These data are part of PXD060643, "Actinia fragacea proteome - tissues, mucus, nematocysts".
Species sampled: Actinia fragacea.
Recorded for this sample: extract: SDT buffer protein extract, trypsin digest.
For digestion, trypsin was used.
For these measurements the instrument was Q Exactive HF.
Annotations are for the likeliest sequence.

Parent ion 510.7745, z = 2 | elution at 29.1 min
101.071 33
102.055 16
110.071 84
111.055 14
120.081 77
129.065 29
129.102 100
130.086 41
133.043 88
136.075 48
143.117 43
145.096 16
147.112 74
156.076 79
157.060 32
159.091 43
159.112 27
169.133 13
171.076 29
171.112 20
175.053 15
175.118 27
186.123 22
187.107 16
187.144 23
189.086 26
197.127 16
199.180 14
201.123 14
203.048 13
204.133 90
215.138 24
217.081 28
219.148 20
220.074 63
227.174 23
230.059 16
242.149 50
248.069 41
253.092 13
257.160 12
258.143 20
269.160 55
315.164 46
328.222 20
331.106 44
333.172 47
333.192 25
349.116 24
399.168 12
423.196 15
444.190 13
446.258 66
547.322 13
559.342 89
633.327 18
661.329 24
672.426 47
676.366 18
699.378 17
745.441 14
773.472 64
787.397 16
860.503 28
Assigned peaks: y1-18 at 129.102 | y2 at 204.133 | y5 at 559.342 | a1 at 133.043 | y1 at 147.112 | y4 at 446.258 | y7 at 773.472 | a2 at 220.074 | y3 at 333.172 | y6 at 672.426 | y3-18 at 315.164 | b3-18 at 331.106 | y1-17 at 130.086 | b2 at 248.069 | ST-18 internal at 171.076 | y8 at 860.503 | ST internal at 189.086 | b3 at 349.116 | TI internal at 215.138 | IL internal at 227.174 | TI-28 internal at 187.144 | y2-18 at 186.123 | TIL internal at 328.222 | TI-18 internal at 197.127 | Imm-E at 102.055 | b2-18 at 230.059 | y2-17 at 187.107 | IL-28 internal at 199.180 | b4-18 at 444.190
Top hit: C[+57.0215]STILLEGK (99%)
Elemental formula: C43H77N11O15S
Precursor error: +2.3 ppm
Intensity explained: 55%
Cleavages seen: 8 of 8
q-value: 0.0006